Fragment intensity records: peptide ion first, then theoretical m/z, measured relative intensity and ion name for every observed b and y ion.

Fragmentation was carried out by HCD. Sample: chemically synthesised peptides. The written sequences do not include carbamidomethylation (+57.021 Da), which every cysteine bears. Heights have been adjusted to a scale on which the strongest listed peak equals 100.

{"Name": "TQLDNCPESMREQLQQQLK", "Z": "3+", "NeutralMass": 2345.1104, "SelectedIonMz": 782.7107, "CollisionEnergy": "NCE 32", "mzs": [147.113, 230.114, 260.197, 343.198, 388.255, 458.225, 516.314, 651.353, 694.869, 807.917, 887.932, 944.954, 1002.467, 1059.009], "intensities": [13, 100, 12, 10, 3, 3, 5, 3, 11, 81, 33, 34, 61, 86], "ion": ["y1", "b2", "y2", "b3", "y3", "b4", "y4", "y10^2", "y11^2", "y13^2", "y14^2", "y15^2", "y16^2", "y17^2"]}

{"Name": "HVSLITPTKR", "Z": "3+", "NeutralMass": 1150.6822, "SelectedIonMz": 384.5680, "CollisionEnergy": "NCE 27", "mzs": [175.119, 237.135, 251.161, 301.685, 303.214, 324.167, 326.195, 404.262, 414.769, 437.251, 458.285, 501.314, 507.819, 550.335, 602.362, 651.382, 715.446], "intensities": [9, 17, 33, 10, 3, 6, 7, 14, 1, 51, 4, 100, 2, 39, 25, 3, 3], "ion": ["y1", "b2", "y4^2", "y5^2", "y2", "b3", "b6^2", "y3", "y7^2", "b4", "y8^2", "y4", "y9^2", "b5", "y5", "b6", "y6"]}

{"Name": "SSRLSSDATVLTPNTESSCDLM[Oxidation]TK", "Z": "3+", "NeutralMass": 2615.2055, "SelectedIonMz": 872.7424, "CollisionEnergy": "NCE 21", "mzs": [248.160, 395.196, 453.220, 502.754, 559.296, 609.820, 699.797, 750.321, 765.892, 783.338, 806.863, 830.413, 856.398, 870.370, 905.432, 957.402, 1004.501, 1086.444, 1117.585, 1187.492, 1218.632, 1301.535, 1398.588, 1499.635, 1612.719], "intensities": [6, 6, 6, 22, 36, 58, 100, 28, 3, 3, 8, 6, 3, 6, 14, 14, 31, 6, 19, 6, 42, 3, 61, 14, 3], "ion": ["y2", "y3", "b9^2", "b10^2", "b11^2", "b12^2", "y12^2", "y13^2", "b15^2", "y6", "y14^2", "b16^2", "y15^2", "y7", "b9", "y8", "b10", "y9", "b11", "y10", "b12", "y11", "y12", "y13", "y14"]}

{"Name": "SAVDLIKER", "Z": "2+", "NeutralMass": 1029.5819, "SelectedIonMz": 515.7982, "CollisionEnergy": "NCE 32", "mzs": [159.076, 175.119, 258.145, 304.162, 329.716, 373.172, 387.229, 432.257, 436.764, 472.282, 486.256, 545.341, 599.340, 658.425, 773.452, 856.477, 872.520, 943.557], "intensities": [38, 14, 9, 8, 9, 17, 21, 33, 46, 17, 8, 43, 2, 41, 100, 2, 41, 2], "ion": ["b2", "y1", "b3", "y2", "y5^2", "b4", "y6^2", "y3", "y7^2", "y8^2", "b5", "y4", "b6", "y5", "y6", "b8", "y7", "y8"]}

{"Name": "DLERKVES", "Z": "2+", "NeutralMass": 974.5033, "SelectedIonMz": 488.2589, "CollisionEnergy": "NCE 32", "mzs": [106.050, 229.118, 235.092, 309.682, 371.216, 374.203, 430.745, 435.738, 514.262, 618.357, 642.357, 741.425, 747.400, 870.468], "intensities": [18, 36, 12, 6, 36, 11, 36, 61, 12, 21, 100, 41, 47, 13], "ion": ["y1", "b2", "y2", "y5^2", "b6^2", "y6^2", "y7^2", "b7^2", "b4", "y5", "b5", "b6", "y6", "b7"]}

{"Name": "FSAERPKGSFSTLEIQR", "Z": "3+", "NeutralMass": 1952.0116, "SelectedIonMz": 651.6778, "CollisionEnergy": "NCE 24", "mzs": [235.108, 416.262, 545.304, 554.283, 597.799, 648.323, 658.388, 704.865, 759.436, 769.386, 846.468, 859.963, 903.479, 960.490], "intensities": [40, 40, 80, 40, 20, 40, 60, 20, 60, 20, 60, 100, 80, 20], "ion": ["b2", "y3", "y4", "b10^2", "b11^2", "b12^2", "y5", "b13^2", "y6", "b14^2", "y7", "y15^2", "y16^2", "b9"]}

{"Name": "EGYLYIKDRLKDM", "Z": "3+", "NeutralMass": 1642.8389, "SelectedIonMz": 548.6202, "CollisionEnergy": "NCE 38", "mzs": [150.058, 187.071, 265.085, 350.135, 393.180, 453.247, 509.789, 591.321, 647.863, 662.365, 729.395, 747.901, 757.905, 777.392, 905.487, 1018.571, 1181.635], "intensities": [38, 19, 29, 14, 14, 67, 71, 90, 33, 19, 10, 14, 5, 52, 100, 38, 14], "ion": ["y1", "b2", "y2", "b3", "y3", "y7^2", "y8^2", "y9^2", "y10^2", "y5", "y11^2", "b12^2", "y12^2", "y6", "y7", "y8", "y9"]}